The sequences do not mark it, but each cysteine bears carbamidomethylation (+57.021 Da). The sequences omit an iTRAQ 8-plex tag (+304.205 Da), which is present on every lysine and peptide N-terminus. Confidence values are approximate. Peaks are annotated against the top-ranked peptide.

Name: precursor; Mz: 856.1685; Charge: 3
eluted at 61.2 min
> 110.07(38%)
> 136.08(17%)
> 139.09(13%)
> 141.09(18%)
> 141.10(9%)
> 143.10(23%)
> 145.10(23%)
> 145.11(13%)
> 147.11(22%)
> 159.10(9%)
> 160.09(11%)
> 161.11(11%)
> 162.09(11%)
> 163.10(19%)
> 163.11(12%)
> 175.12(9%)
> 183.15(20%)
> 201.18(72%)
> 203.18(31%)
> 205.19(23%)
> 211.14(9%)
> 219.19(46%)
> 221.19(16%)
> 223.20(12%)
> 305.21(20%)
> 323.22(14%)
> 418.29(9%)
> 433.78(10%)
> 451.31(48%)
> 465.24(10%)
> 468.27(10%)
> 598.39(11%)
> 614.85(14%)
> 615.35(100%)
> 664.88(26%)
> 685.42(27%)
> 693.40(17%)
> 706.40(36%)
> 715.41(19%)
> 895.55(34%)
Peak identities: y1 +K (451.31), y2 +F (598.39), y3 +S (685.42), y5 +PL (895.55), b2^2 +KE (433.78), b5^2 +TFD (615.35), b6^2 +V (664.88), b7^2 +T (715.41), b7-H2O^2 (706.40), whole tag (305.21)
Suggested sequence: KETFDVTLEPLSFK
Certainty: 0.99
Molecular formula: C98[13C]21H192N25[15N]3O33 | Theoretical neutral mass: 2565.4822 Da | Backbone bonds with an ion: 8 of 13 | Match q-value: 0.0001 | Source protein: Coagulation factor XIII A chain (F13A1, P00488) | Organism: Homo sapiens | Observed mass: 2565.484 Da | Order not shown by the fragments: K1-E2, T3-D5, L8-E9, P10-L11

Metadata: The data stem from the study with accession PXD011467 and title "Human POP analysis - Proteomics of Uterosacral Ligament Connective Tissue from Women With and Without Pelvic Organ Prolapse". Biological source: Homo sapiens. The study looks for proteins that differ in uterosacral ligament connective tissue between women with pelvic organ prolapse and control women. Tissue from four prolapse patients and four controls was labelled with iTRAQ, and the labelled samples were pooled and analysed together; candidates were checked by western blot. Experimental condition: material: uterosacral ligament connective tissue. Protease for the digest: trypsin. Mass spectrometer: Q Exactive.